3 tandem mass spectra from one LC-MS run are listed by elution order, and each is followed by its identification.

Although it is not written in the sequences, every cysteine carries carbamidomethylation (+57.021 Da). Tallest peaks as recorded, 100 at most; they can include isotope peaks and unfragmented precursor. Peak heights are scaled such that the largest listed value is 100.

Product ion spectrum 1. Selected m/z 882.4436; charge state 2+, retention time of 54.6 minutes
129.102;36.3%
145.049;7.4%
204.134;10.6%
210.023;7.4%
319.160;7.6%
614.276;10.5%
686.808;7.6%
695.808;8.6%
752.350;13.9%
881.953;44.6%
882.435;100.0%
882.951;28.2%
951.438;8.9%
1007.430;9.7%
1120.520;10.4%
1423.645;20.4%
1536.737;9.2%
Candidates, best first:
  VKLTSDLGASSSGGANN[Deamidated]GK	highly likely, 85%
Fragment ions: y2 204.134, y3 319.160, y12 1007.430, y13 1120.520, y16 1423.645, y17 1536.737, y1-H2O 129.102, prec 2+ 882.435

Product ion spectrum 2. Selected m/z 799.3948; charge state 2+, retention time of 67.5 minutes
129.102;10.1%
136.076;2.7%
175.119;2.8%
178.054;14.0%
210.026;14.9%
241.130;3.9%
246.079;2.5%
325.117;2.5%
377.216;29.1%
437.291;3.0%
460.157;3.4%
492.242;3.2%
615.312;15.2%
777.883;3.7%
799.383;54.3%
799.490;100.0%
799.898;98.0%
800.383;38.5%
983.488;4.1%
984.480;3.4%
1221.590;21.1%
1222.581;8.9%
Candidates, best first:
  TRLEDSIYQN[Deamidated]TTR	highly likely, 90%
Fragment ions: y1 175.119, y3 377.216, y4 492.242, y8 983.488, b5 615.312, b10 1221.590, b2-NH3 241.130, imm(Y) 136.076

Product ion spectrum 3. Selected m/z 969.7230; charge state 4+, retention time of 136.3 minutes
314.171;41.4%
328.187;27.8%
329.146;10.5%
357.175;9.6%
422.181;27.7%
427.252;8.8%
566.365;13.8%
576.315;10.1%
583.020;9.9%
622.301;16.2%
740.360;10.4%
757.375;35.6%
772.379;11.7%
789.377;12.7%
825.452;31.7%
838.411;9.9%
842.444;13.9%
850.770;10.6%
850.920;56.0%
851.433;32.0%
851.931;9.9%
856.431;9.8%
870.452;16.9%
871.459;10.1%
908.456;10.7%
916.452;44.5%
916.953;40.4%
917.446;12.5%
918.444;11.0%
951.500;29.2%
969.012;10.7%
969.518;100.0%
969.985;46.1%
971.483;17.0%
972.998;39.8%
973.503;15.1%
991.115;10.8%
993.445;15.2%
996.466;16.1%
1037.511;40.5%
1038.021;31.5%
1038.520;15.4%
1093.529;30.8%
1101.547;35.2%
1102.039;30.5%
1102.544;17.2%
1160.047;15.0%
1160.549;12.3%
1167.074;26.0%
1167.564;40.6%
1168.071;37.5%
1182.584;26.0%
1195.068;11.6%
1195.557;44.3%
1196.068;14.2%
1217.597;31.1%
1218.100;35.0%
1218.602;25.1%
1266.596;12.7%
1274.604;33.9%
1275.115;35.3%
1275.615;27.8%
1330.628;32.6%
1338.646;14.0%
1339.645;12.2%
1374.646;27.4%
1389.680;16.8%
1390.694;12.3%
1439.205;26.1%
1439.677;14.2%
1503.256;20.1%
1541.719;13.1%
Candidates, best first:
  IAELSNEIQEAQNTMQELMSESGQLKESHSVKER picked at isotope +2	highly likely, 85%
Fragment ions: y7 842.444, y8 971.483, y15 2+ 850.920, y16 2+ 916.452, y17 2+ 972.998, y18 2+ 1037.511, y19 2+ 1101.547, y20 2+ 1167.074, y21 2+ 1217.597, y22 2+ 1274.604, y23 2+ 1338.646, b3 314.171, b4 427.252, b7 757.375, b8 870.452, b14 1541.719, b7-NH3 740.360, QEA internal 329.146, NEI internal 357.175, b8 M+1 871.459, y16 2+ M+1 916.953, y16 2+ M+2 917.446, y17 2+ M+1 973.503, y18 2+ M+1 1038.021, y18 2+ M+2 1038.520, y19 2+ M+1 1102.039, y19 2+ M+2 1102.544, y21 2+ M+1 1218.100, y21 2+ M+2 1218.602, y22 2+ M+1 1275.115, y22 2+ M+2 1275.615

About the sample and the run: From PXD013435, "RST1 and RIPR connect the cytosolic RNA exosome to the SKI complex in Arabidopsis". The biological material was derived from Arabidopsis thaliana. Recorded for this sample: strain: Col-0; material: flower buds. Protease for the digest: trypsin. Instrument | Q Exactive.